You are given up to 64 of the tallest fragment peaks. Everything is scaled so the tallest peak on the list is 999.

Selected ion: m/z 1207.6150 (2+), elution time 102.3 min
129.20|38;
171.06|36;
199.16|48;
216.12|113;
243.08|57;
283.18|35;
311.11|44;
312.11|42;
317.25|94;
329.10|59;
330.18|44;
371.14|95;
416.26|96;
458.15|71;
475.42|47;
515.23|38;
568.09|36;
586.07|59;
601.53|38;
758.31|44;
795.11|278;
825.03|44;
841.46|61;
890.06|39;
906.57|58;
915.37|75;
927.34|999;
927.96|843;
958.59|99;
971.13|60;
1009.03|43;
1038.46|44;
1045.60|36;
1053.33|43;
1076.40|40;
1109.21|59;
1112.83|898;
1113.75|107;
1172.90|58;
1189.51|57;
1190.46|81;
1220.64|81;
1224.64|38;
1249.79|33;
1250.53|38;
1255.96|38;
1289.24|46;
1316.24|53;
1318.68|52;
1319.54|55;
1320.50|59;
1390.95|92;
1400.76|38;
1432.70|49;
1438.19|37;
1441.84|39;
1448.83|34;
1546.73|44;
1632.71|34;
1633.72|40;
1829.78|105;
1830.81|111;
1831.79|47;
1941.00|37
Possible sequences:
- NTLEQPVSNLENAYYYVVGLK | probable, 90%
Modifications: none
Chemical formula: C110H168N26O35
Monoisotopic mass: 2413.2165 Da
Error: -0.5 ppm
Matched intensity: 13%
Backbone bonds with an ion: 9 of 20
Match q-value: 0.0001
Protein match: Dolichyl-diphosphooligosaccharide--protein glycosyltransferase subunit 2 (rpn2.L, A0A8J0U5P7)
Protein positions: 45-65
Measured neutral mass: 2413.215 Da
Peaks accounted for:
129.20,y1-H2O
199.16,b2-NH3
216.12,b2
243.08,y2-NH3
311.11,b3-H2O
317.25,y3
329.10,b3
416.26,y4
458.15,b4
515.23,y5
1189.51,y10
1318.68,y11
1632.71,y14
1633.72,y14 isotope

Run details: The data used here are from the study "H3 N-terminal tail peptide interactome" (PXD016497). Species sampled: Xenopus laevis. Sample details: material: egg extract; extract: biotinylated H3.3 N-terminal tail peptide pull-down, streptavidin beads. Enzyme used for proteolysis: trypsin. Which instrument and fragmentation? Orbitrap Fusion and HCD. Fragment tolerance: 0.5 m/z.